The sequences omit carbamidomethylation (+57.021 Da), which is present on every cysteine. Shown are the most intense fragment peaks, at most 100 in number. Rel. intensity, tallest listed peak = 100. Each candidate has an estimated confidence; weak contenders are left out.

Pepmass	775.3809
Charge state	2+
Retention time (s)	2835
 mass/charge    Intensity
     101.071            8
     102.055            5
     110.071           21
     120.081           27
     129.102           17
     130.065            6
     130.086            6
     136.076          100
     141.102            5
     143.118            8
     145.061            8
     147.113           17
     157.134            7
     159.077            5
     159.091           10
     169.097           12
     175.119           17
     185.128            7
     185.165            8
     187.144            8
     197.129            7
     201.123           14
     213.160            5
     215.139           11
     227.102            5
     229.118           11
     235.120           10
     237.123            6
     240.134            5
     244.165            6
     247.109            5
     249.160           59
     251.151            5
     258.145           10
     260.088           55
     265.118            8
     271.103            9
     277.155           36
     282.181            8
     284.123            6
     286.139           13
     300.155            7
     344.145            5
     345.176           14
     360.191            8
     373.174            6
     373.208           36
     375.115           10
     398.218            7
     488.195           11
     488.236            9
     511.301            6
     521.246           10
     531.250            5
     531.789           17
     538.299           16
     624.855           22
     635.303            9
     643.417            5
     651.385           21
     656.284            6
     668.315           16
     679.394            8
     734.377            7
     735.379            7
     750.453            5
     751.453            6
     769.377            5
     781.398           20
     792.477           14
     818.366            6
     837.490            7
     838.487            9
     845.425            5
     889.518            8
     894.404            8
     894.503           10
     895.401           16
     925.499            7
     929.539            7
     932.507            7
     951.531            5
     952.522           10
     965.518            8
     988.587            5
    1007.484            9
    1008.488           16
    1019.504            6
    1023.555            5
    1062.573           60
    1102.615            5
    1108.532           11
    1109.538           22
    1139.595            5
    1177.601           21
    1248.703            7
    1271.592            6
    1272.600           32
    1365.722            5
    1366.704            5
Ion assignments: y2 = 271.10 | y4 = 521.25 | y5 = 668.32 | y6 = 781.40 | y8 = 965.52 | y9 = 1062.57 | y9^2 = 531.79 | y10 = 1177.60 | b2 = 145.06 | b3 = 260.09 | b4 = 373.17 | b5 = 488.20 | b7 = 656.28 | b8 = 769.38 | a4 = 345.18 | int. PAI = 282.18 | int. DPA = 284.12 | int. GDI = 286.14 | int. DID = 344.15 | int. IFH = 398.22 | int. IIFH = 511.30 | int. PAIIFH = 679.39 | Imm-H = 110.07 | Imm-F = 120.08
Peptide candidates:
* SGDIDPAIIFHLHD (confidence 90%)
Calculated mass: 1548.7573 Da | Error: -6.5 ppm | Explained intensity: 30% | Bond coverage: 10 of 13 | Observed mass: 1548.747 Da | Peptide ends: one end was not made by the enzyme | Order not shown by the fragments: S1-G2, H11-L12, H13-D14

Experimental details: The proteins underwent trypsin digestion. Fragmentation by HCD; spectra measured on Orbitrap Exploris 480.